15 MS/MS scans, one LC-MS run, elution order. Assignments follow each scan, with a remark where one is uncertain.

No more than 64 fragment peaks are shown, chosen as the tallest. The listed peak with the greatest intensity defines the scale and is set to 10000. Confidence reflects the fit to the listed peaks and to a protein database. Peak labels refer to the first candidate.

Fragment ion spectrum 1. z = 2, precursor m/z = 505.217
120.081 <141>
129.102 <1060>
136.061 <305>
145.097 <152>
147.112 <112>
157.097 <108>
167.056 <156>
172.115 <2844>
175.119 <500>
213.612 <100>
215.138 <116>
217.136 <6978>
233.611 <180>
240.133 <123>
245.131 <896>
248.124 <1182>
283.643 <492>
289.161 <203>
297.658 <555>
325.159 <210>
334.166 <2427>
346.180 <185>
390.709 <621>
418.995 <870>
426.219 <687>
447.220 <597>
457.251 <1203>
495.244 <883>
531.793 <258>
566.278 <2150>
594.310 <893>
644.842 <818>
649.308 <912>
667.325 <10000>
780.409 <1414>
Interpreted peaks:
ion	m/z
y1 +R	175.12
y2 +N	289.16
y3 +H	426.22
b2 +MI	245.13
b3 +T	346.18
y4-H3PO4	495.24
y4-H3PO4++	248.12
y5-H3PO4	566.28
y5-H3PO4++	283.64
y6-H3PO4	667.33
y6-H3PO4++	334.17
y7-H3PO4	780.41
y7-H3PO4++	390.71
a2	217.14
internal IT	215.14
Proposed peptide: MITAS(ph)HNR (confidence 0.99)

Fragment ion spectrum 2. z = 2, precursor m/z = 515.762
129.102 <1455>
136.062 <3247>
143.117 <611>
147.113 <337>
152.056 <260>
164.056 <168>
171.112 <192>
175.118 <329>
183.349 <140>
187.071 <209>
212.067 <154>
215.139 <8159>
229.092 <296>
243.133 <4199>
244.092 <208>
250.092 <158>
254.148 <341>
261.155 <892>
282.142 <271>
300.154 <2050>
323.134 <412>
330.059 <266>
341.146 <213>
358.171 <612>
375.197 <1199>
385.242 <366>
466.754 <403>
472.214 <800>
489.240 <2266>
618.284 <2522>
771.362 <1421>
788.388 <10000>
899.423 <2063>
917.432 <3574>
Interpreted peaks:
ion	m/z
y1 +K	147.11
y2 +N	261.16
y3 +N	375.20
y4 +N	489.24
y5 +E	618.28
y7 +GL	788.39
y8 +E	917.43
b2 +IE	243.13
b3 +G	300.15
y1-H2O	129.10
y3-NH3	358.17
y4-NH3	472.21
y7-NH3	771.36
y8-H2O	899.42
b3-H2O	282.14
a2	215.14
internal GL-CO	143.12
internal GL	171.11
internal EG	187.07
internal NN	229.09
internal EN	244.09
Proposed peptide: IEGLENNNK (confidence 0.99)

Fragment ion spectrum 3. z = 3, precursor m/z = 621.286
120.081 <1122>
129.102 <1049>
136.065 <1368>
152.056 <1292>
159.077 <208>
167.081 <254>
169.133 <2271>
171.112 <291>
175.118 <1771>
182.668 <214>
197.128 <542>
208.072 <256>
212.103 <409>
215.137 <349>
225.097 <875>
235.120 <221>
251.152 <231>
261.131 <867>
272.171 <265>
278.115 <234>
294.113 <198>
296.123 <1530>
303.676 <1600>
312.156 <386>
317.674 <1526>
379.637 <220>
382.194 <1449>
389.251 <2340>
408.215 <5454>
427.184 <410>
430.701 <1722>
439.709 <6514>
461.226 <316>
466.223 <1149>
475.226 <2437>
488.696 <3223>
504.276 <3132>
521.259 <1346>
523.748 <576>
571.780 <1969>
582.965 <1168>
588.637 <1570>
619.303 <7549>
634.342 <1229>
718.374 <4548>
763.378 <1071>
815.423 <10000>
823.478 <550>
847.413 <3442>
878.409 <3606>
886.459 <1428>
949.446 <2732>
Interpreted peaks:
ion	m/z
y1 +R	175.12
y3 +LT	389.25
y4 +D	504.28
y5 +D	619.30
y6 +V	718.37
y7 +P	815.42
y7++	408.22
y8 +A	886.46
b2 +SH	225.10
b8++	488.70
b5-H3PO4	521.26
b5-H3PO4++	261.13
b6-H3PO4	634.34
b6-H3PO4++	317.67
b7-H3PO4	763.38
b7-H3PO4++	382.19
b8-H3PO4	878.41
b8-H3PO4++	439.71
b9-H3PO4	949.45
b9-H3PO4++	475.23
b10-H3PO4++	523.75
internal PV-CO	169.13
internal PV	197.13
internal LT	215.14
internal PVD	312.16
internal PVDD	427.18
Proposed peptide: SHRAS(ph)LEDAPVDDLTR (confidence 0.95)

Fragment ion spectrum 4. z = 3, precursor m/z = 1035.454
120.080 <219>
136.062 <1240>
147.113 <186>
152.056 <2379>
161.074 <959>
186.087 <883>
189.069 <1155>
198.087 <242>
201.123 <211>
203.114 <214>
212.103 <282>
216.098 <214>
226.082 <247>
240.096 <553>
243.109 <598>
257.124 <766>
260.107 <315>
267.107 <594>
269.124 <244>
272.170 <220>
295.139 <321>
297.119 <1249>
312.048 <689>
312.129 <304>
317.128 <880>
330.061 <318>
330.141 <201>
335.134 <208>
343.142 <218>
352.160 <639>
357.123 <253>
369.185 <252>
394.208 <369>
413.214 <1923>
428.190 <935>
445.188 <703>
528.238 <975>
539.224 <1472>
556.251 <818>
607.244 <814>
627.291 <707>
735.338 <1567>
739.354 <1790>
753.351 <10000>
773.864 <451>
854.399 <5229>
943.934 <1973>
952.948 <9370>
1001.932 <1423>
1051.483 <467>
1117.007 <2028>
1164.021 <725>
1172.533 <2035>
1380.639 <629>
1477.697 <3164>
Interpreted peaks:
ion	m/z
y1 +K	147.11
y3 +HE	413.21
y4 +D	528.24
y6 +PQ	753.35
y7 +T	854.40
y12	1380.64
y13 +P	1477.70
y13++	739.35
y18++	1001.93
b2 +GM	189.07
b3 +Q	317.13
b5 +GA	445.19
y6-H2O	735.34
y14-H3PO4++	773.86
y18-H3PO4++	952.95
b4-NH3	357.12
b7-H2O	627.29
a2	161.07
internal QG	186.09
internal SQ-H2O	198.09
internal SI	201.12
internal PGG	212.10
internal SQ	216.10
internal QN	243.11
internal QGA	257.12
internal MQ	260.11
internal HE	267.11
internal QGGS	330.14
internal GQNQ	428.19
internal PQDHE	607.24
immonium F	120.08
Proposed peptide: GMQGASIQGGSQPGGFS(ph)PGQNQVTPQDHEK (confidence 0.90)

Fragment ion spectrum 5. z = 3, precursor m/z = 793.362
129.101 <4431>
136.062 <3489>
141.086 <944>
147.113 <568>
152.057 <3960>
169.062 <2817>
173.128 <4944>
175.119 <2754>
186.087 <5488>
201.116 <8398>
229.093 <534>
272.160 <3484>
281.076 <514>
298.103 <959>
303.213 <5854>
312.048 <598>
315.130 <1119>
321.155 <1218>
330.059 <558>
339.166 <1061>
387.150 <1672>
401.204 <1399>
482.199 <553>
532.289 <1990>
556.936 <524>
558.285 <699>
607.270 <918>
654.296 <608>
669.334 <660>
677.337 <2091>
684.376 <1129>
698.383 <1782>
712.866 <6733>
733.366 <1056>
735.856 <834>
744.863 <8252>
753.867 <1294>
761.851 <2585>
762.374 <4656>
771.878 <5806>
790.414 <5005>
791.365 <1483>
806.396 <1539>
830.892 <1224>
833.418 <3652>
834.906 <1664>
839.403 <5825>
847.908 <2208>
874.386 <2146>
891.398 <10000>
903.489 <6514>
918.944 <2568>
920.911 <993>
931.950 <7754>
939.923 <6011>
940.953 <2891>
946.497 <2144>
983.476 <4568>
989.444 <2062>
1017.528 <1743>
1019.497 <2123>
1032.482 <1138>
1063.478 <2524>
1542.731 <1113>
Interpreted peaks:
ion	m/z
y1 +K	147.11
y9	903.49
y12++ +PRT(ph)	669.33
y14++ +GA	733.37
y16++ +PD	839.40
y20++	1032.48
b2 +GQ	186.09
b3 +E	315.13
y1-H2O	129.10
y14-H3PO4++	684.38
y16-H3PO4++	790.41
y16-NH3++	830.89
b2-NH3	169.06
b3-NH3	298.10
internal PSSD	387.15
Proposed peptide: GQEPSSDPDGAPRT(ph)PPGVTFSAK (confidence 0.80); else anything else (confidence 0.20)

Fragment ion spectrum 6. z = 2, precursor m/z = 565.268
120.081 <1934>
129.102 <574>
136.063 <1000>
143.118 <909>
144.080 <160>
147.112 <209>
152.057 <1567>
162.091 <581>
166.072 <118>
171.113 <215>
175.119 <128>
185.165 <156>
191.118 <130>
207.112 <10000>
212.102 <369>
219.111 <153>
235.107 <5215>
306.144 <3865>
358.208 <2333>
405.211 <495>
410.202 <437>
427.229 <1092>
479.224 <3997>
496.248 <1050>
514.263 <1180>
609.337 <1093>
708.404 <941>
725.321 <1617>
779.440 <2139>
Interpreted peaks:
ion	m/z
y1 +K	147.11
y3 +PN	358.21
y6 +LSS(ph)	725.32
b2 +SF	235.11
b3 +A	306.14
b4 +V	405.21
y1-H2O	129.10
y4-H3PO4	427.23
y5-H3PO4	514.26
a2	207.11
internal AV-CO	143.12
internal AV	171.11
internal FA-CO	191.12
internal PN	212.10
internal FA	219.11
immonium F	120.08
Proposed peptide: SFAVLSS(ph)PNK (confidence 0.95)

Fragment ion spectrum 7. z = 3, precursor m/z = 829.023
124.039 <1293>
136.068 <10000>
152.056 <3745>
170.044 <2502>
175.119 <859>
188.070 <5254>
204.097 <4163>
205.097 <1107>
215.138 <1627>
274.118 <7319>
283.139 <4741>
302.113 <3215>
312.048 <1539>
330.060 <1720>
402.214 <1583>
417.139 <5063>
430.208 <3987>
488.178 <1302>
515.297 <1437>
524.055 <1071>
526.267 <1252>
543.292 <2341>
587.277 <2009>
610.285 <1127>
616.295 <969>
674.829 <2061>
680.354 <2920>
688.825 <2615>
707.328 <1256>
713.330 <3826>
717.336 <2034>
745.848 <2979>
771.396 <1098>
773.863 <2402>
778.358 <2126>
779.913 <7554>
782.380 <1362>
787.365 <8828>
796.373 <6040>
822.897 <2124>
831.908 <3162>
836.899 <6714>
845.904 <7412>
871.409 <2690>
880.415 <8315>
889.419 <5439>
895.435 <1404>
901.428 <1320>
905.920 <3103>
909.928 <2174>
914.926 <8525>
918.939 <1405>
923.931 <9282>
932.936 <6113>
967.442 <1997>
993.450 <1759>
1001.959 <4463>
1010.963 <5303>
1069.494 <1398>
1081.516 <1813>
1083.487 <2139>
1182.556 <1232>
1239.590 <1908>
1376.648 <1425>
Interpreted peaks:
ion	m/z
y2 +NA	204.10
b3 +PGQ	283.14
b4 +F	430.21
b5 +I	543.29
b6 +H	680.35
b8 +TN	895.44
b9 +W	1081.52
b10 +T	1182.56
b11 +G	1239.59
b12 +H	1376.65
b12++	688.83
b13++ +G	717.34
b14++ +G	745.85
b15++ +T	796.37
b16++ +V	845.90
b5-NH3	526.27
b15-H2O++	787.37
b16-H2O++	836.90
b17-H3PO4++	880.42
b18-H3PO4++	923.93
b19-H3PO4++	967.44
b20-H3PO4++	1010.96
a4	402.21
a5	515.30
Proposed peptide: PGQFIHTNWTGHGGTVS(ph)SSSYNA (confidence 0.25); else PGQFIHTNWTGHGGTVSSS(ph)SYNA (confidence 0.25); else PGQFIHTNWTGHGGTVSS(ph)SSYNA (confidence 0.25); else PGQFIHTNWTGHGGTVSSSS(ph)YNA (confidence 0.10); else anything else (confidence 0.15)
The peaks do not settle the modification site.

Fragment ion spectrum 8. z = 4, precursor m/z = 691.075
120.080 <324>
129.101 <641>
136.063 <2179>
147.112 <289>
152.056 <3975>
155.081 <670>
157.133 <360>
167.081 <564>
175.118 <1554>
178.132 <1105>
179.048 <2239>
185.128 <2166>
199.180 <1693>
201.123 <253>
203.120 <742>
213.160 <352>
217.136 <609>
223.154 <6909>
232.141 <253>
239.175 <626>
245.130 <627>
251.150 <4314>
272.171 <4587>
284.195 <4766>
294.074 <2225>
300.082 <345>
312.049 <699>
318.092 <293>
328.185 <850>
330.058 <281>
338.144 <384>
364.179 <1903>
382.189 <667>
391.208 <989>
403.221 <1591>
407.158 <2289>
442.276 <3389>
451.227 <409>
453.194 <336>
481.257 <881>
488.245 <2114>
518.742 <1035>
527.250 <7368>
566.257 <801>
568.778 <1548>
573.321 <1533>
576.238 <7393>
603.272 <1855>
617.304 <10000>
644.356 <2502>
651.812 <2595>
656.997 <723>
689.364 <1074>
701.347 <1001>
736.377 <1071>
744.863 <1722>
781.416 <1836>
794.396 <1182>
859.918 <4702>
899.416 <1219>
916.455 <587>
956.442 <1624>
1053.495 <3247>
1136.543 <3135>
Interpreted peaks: nothing assigned
Proposed peptide: unknown

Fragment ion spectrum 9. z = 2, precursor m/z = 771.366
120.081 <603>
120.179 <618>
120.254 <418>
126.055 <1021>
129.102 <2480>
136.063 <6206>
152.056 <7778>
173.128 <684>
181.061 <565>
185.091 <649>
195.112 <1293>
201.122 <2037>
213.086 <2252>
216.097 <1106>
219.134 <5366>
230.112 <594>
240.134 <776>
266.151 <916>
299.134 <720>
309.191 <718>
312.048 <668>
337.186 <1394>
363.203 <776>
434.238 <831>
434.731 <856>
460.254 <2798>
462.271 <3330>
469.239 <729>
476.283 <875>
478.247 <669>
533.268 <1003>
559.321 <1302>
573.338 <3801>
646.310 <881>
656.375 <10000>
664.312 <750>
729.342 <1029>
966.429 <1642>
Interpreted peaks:
ion	m/z
y2 +TV	219.13
y6	646.31
b3 +AAP	240.13
b4 +P	337.19
b5 +P	434.24
y2-H2O	201.12
y7-H3PO4	729.34
a4	309.19
Proposed peptide: AAPPPPALT(ph)PDSQTV (confidence 0.85); else anything else (confidence 0.15)

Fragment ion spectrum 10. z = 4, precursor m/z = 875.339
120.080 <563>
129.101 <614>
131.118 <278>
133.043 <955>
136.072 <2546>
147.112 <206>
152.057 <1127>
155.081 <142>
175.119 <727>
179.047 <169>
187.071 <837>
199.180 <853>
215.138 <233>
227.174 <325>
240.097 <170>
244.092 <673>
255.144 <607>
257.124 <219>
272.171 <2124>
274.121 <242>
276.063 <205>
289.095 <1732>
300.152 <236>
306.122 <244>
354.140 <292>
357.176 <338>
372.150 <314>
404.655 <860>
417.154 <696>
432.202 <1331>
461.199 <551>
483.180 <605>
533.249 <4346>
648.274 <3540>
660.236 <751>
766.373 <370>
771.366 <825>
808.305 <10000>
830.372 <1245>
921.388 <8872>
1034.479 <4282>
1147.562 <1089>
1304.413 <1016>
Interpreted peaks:
ion	m/z
y1 +R	175.12
y2 +P	272.17
y3 +C(cam)	432.20
y4 +T	533.25
y5 +D	648.27
y6 +C(cam)	808.31
y6++	404.66
y7 +L	921.39
y7++	461.20
y8 +I	1034.48
y9 +I	1147.56
b10	1304.41
y2-NH3	255.14
internal GE	187.07
internal II-CO	199.18
internal II	227.17
internal QD	244.09
internal QQ	257.12
internal LC(cam)	274.12
internal C(cam)D	276.06
internal C(cam)Q	289.10
internal GGEI	357.18
internal QGGE	372.15
internal C(cam)QQ	417.15
immonium C(cam)	133.04
Proposed peptide: DGYET(ph)DHQDYC(cam)EVC(cam)QQGGEIILC(cam)DTC(cam)PR (confidence 0.60); else DGY(ph)ETDHQDYC(cam)EVC(cam)QQGGEIILC(cam)DTC(cam)PR (confidence 0.15); else DGYETDHQDY(ph)C(cam)EVC(cam)QQGGEIILC(cam)DTC(cam)PR (confidence 0.10)
The peaks do not settle the modification site.

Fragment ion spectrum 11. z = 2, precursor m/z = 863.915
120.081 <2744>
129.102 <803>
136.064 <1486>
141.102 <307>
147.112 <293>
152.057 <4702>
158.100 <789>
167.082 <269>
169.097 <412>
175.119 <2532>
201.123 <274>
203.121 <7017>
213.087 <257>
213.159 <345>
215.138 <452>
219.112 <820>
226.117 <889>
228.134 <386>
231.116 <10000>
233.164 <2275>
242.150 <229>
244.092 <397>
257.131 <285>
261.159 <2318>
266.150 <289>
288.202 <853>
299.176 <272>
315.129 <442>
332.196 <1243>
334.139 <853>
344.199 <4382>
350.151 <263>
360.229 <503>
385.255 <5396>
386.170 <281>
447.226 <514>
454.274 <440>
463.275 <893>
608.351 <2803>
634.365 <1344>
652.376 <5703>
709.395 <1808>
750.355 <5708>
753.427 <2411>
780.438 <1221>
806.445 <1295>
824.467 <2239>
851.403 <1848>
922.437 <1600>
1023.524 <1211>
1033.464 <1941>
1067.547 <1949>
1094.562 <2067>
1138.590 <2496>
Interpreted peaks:
ion	m/z
y1 +R	175.12
y2 +I	288.20
y3 +P	385.26
y6 +PTS(ph)	750.36
y7 +T	851.40
y8 +A	922.44
b2 +MV	231.12
b3 +L	344.20
y4-H3PO4	454.27
y6-H3PO4	652.38
y7-H3PO4	753.43
y8-H3PO4	824.47
y9-NH3	1033.46
y10-H3PO4	1067.55
y11-H3PO4	1138.59
a2	203.12
internal VL	213.16
internal FA	219.11
internal LF-CO	233.16
internal DQ	244.09
internal LF	261.16
internal ADQ	315.13
internal LFA	332.20
internal FAD	334.14
internal VLF	360.23
internal LFAD	447.23
immonium F	120.08
Proposed peptide: MVLFADQATPTS(ph)PIR (confidence 0.98)

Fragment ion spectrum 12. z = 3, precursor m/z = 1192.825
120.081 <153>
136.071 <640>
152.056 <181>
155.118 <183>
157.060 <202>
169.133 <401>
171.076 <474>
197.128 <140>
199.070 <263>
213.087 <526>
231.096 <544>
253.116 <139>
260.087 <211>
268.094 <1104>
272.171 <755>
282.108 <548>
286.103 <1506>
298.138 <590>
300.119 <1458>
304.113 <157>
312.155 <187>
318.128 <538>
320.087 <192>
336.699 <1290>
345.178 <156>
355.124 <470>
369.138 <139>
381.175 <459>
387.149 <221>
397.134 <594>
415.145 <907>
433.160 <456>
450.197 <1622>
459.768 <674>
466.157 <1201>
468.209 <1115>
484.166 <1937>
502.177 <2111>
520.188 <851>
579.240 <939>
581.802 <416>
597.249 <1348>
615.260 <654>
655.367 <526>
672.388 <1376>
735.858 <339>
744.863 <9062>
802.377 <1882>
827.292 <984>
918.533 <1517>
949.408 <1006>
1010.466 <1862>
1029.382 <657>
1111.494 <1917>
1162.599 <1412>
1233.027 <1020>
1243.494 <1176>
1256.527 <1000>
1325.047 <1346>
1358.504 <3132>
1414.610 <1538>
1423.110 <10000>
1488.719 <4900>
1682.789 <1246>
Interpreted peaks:
ion	m/z
y2 +PR	272.17
y5 +PFR	672.39
y5++	336.70
y7 +FV	918.53
y7++	459.77
y9 +ED	1162.60
y9++	581.80
y12 +PND	1488.72
y12++	744.86
y13++ +D	802.38
y17++	1010.47
y19++ +SD	1111.49
b3 +DST	304.11
b4 +E	433.16
b5 +S	520.19
y5-NH3	655.37
y12-H2O++	735.86
b3-H2O	286.10
b4-H2O	415.15
b5-H2O	502.18
b6-H2O	615.26
internal PV-CO	169.13
internal PV	197.13
internal DP	213.09
internal TE	231.10
internal STE-H2O	300.12
internal STE	318.13
immonium F	120.08
Proposed peptide: DSTESIPVS(ph)DEDSDAMVDDPNDEDFVPFRPR (confidence 0.85); else anything else (confidence 0.15)

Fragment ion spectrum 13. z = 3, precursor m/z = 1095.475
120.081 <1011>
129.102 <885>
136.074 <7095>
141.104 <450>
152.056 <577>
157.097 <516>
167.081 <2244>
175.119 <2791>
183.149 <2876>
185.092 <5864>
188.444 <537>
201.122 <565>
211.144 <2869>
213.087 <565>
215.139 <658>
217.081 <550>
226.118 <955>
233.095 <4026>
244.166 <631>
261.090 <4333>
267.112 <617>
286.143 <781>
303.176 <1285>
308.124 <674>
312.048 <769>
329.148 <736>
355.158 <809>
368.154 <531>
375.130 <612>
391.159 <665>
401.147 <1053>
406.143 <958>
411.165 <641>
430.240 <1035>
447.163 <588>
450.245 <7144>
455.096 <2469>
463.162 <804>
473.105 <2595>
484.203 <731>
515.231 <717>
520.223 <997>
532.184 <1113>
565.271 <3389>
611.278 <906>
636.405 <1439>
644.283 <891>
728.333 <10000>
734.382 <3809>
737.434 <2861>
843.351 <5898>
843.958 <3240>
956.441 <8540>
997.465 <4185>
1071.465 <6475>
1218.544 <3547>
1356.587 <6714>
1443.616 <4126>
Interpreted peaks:
ion	m/z
y1 +R	175.12
y2 +Q	303.18
y3 +F	450.25
y4 +D	565.27
y5 +Y	728.33
y6 +D	843.35
y7 +L	956.44
y8 +D	1071.47
y9 +F	1218.54
b2 +EM	261.09
y10-H2O++	644.28
b3-H2O	406.14
b4-H2O	463.16
a2	233.10
internal PS-CO	157.10
internal PS-H2O	167.08
internal PL-CO	183.15
internal PS	185.09
internal VT	201.12
internal PL	211.14
internal YGS	308.12
internal TEH	368.15
internal DFQ	391.16
immonium F	120.08
immonium Y	136.07
Proposed peptide: EMYGSVTEHPSPSPLLS(ph)SSFDLDYDFQR (confidence 0.30); else EMYGSVTEHPS(ph)PSPLLSSSFDLDYDFQR (confidence 0.20); else EMYGSVTEHPSPS(ph)PLLSSSFDLDYDFQR (confidence 0.15); else EMYGS(ph)VTEHPSPSPLLSSSFDLDYDFQR (confidence 0.10); else anything else (confidence 0.25)
The peaks do not settle the modification site.

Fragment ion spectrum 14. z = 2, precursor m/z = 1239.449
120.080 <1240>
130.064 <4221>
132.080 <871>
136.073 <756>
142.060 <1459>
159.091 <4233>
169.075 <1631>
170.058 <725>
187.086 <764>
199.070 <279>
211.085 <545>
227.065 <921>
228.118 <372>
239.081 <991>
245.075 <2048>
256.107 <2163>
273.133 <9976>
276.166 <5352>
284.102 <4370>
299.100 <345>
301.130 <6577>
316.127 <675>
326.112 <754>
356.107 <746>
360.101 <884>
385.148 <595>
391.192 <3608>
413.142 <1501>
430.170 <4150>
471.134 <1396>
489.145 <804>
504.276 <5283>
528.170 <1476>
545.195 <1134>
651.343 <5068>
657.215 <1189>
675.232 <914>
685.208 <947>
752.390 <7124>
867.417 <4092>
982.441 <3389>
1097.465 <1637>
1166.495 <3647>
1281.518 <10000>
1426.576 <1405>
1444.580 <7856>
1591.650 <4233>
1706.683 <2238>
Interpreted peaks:
ion	m/z
y2 +RT	276.17
y3 +D	391.19
y4 +L	504.28
y5 +F	651.34
y6 +T	752.39
y7 +D	867.42
y8 +D	982.44
y9 +D	1097.47
b2 +NW	301.13
b3 +E	430.17
b4 +D	545.20
y10-H3PO4	1166.50
y11-H3PO4	1281.52
y12-H3PO4	1444.58
y13-H3PO4	1591.65
y14-H3PO4	1706.68
b2-NH3	284.10
b3-NH3	413.14
b4-NH3	528.17
b5-NH3	657.22
a2	273.13
internal ED-H2O	227.07
internal ED	245.08
internal WE	316.13
internal DED	360.10
internal EDED	489.15
immonium F	120.08
immonium Y	136.07
immonium W	159.09
Proposed peptide: NWEDEDFYDS(ph)DDDTFLDRT (confidence 0.99)

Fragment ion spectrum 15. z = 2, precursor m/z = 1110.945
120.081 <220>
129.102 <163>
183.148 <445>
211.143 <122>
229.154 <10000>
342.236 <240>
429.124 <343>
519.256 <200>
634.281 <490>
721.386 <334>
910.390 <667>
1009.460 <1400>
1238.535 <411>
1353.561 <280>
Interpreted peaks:
ion	m/z
y2 +PI	229.15
y3 +L	342.24
b5	519.26
b6 +D	634.28
b8 +EF	910.39
b9 +V	1009.46
b11 +ND	1238.54
b12 +D	1353.56
y2-H2O	211.14
immonium F	120.08
Proposed peptide: KGGEFDEFVNDDT(ph)DDDLPI (confidence 0.90)

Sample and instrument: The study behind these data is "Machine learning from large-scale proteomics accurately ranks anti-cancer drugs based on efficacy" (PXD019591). The specimen is from Homo sapiens. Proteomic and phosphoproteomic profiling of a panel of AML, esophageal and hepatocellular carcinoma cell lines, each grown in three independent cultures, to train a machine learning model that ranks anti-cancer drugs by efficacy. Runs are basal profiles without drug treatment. Experimental condition: material: cancer cell line. The enzyme used for digestion was trypsin. These spectra were measured on Q Exactive Plus.